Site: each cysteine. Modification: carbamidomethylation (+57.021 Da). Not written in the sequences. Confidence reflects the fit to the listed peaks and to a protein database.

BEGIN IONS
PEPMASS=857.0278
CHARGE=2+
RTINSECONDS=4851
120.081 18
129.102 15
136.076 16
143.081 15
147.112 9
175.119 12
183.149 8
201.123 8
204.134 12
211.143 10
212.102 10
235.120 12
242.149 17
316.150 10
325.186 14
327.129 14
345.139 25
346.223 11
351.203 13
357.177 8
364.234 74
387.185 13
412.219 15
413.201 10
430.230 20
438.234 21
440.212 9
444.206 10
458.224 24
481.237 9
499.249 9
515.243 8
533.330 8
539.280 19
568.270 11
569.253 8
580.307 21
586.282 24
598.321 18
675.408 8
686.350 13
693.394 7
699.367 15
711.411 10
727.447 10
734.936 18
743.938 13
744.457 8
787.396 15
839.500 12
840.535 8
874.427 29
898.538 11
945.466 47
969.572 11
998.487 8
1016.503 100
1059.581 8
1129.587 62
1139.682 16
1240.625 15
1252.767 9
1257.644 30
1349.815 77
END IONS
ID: LLHPLGIELPLQTLR
Match confidence: 0.99
Not ruled out: none found
Modified residues: none
Theoretical neutral mass: 1712.0349 Da
Intensity explained: 24%
Cleavages seen: 8 of 14
Residues whose order the peaks leave open: G6-I7, P10-L14
Ion assignments:
1349.815  y12
364.234  b3
734.936  y13-H2O^2+
1139.682  y10
743.938  y13^2+
175.119  y1
969.572  y8
346.223  b3-H2O
727.447  y6
1252.767  y11
675.408  y12^2+
840.535  y7
533.330  b10-H2O^2+

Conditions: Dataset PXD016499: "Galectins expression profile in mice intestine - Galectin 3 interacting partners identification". Sample from Mus musculus. Recorded for this sample: strain: C57BL/6; material: jejunum enterocytes. The proteins underwent trypsin digestion. Ions fragmented via HCD.